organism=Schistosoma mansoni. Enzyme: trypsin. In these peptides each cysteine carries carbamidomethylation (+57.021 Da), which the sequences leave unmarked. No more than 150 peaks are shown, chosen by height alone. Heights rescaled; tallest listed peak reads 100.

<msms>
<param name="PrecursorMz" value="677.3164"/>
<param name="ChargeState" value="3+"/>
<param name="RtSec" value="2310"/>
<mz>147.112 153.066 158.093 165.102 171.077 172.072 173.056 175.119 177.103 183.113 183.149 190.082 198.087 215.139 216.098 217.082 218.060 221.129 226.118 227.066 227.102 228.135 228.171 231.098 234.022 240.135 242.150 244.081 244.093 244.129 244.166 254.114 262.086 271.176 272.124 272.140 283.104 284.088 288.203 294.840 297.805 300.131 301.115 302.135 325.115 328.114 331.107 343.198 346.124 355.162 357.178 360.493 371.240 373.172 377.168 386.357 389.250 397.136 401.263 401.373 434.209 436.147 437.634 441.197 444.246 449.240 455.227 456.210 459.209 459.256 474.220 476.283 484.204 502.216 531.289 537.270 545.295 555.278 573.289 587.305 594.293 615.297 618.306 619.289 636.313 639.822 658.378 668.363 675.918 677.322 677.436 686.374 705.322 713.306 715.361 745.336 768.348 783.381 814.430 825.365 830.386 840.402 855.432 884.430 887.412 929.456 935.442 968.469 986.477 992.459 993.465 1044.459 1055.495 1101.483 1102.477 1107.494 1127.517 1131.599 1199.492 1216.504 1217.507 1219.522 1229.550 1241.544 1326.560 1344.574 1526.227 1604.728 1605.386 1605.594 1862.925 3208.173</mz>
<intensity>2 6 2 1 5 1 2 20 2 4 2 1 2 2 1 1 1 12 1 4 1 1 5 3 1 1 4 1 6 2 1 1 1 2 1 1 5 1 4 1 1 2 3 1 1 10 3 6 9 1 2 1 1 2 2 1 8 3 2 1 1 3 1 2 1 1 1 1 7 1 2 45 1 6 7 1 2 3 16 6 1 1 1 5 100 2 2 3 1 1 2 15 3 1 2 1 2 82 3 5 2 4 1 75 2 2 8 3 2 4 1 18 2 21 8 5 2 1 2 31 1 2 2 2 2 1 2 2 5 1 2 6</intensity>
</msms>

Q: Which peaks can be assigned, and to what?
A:
175.12: y1
288.20: y2
389.25: y3
476.28: y4
636.31: y5
783.38: y6
884.43: y7
1044.46: y8
1101.48: y9
1216.50: y10
1344.57: y11
228.17: b2
343.20: b3
444.25: b4
573.29: b5
686.37: b6
814.43: b7
929.46: b8
986.48: b9
158.09: y1-NH3
271.18: y2-NH3
371.24: y3-H2O
459.26: y4-NH3
618.31: y5-H2O
619.29: y5-NH3
434.21: y7-NH3(2+)
1199.49: y10-NH3
1326.56: y11-H2O
555.28: b5-H2O
668.36: b6-H2O
968.47: b9-H2O
1229.55: b11-H2O
545.30: a5
658.38: a6
173.06: int. N(+0.98)G
215.14: int. TI
216.10: int. QN(+0.98)-CO
217.08: int. DT
218.06: int. GC
231.10: int. TE
242.15: int. IQ
244.09: int. QN(+0.98)
244.13: int. KD
262.09: int. CT
301.12: int. QN(+0.98)G
328.11: int. DTE-H2O
346.12: int. DTE
357.18: int. IQN(+0.98)
459.21: int. DTEI
474.22: int. KDTE
1217.51: y10 M+1

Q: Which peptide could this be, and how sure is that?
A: VKDTEIQN(+0.98)GCTFCSTIR
ID confidence: 0.99

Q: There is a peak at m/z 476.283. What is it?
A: The ion observed at m/z 476.283 is y4. It represents the last 4 residues (STIR), charge 1+.

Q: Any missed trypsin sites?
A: Yes, 1: after K2.

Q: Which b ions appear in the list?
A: b2, b3, b4, b5, b6, b7, b8 and b9.